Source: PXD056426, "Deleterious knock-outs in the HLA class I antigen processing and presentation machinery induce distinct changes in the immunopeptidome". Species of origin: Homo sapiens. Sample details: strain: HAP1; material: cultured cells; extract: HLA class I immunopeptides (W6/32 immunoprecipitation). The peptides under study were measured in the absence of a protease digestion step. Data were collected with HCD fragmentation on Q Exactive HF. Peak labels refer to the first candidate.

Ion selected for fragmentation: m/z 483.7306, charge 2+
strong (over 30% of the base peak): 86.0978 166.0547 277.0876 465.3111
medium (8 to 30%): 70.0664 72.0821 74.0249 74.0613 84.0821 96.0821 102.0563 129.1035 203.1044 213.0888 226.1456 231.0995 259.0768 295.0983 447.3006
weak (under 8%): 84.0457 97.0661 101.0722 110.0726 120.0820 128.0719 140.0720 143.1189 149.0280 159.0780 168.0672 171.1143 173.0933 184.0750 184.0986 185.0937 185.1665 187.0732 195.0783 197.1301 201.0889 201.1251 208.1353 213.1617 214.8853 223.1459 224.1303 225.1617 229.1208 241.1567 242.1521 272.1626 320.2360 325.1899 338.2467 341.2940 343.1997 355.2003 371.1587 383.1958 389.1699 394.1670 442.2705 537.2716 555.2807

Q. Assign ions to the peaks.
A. imm. V (72.0821) | a1 (74.0613) | imm. E-H2O (84.0457) | imm. L/I (86.0978) | imm. E (102.0563) | int GL-CO (143.1189) | int TG (159.0780) | y1 (166.0547) | int GL (171.1143) | int VE-CO (201.1251) | a2 (203.1044) | b2-H2O (213.0888) | int VE (229.1208) | b2 (231.0995) | int GLA (242.1521) | int TGL (272.1626) | y2-H2O (277.0876) | y2 (295.0983) | int TGLA (343.1997) | b4-H2O (371.1587) | b4 (389.1699) | y3 (394.1670) | b6-H2O (555.2807)

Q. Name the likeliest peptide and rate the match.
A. TETGLAVEM[+15.9949], highly likely; or TETGIAVEM[+15.9949], less likely
The I/L forms fit the peaks equally well.